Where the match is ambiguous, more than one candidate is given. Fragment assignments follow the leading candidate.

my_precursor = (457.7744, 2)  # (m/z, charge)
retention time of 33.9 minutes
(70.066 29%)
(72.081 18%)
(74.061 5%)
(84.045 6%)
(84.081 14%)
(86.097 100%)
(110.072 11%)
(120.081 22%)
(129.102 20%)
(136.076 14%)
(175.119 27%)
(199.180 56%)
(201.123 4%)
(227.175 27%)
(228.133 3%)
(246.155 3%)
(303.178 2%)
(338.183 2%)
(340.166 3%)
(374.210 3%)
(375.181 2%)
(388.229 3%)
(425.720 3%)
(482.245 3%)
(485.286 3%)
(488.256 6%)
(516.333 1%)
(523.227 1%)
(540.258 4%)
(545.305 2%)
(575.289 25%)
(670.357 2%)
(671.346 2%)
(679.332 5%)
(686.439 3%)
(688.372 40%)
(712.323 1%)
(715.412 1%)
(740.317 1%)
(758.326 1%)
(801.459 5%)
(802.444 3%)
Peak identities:
84.045  imm. Q-NH3
86.097  imm. L/I
175.119  y1
199.180  a2
201.123  LS internal
227.175  b2
303.178  y2
374.210  y3
488.256  y4
575.289  y5
670.357  y6-H2O
671.346  y6-NH3
688.372  y6
801.459  y7
Best match: LLLSNAQR
ID confidence: very strong, 99%
Precursor error: -0.3 ppm
Explained intensity: 63%
Bonds covered: 7 of 7
Taxon: Mus musculus
Precursor neutral mass: 913.534 Da

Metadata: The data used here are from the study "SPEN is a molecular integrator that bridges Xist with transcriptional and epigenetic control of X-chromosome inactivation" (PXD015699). Material from Mus musculus was analysed. The sample: material: nuclear extract; extract: GFP-trap immunoprecipitate. Digestion of the proteins employed trypsin. Acquisition: HCD on Q Exactive HF-X.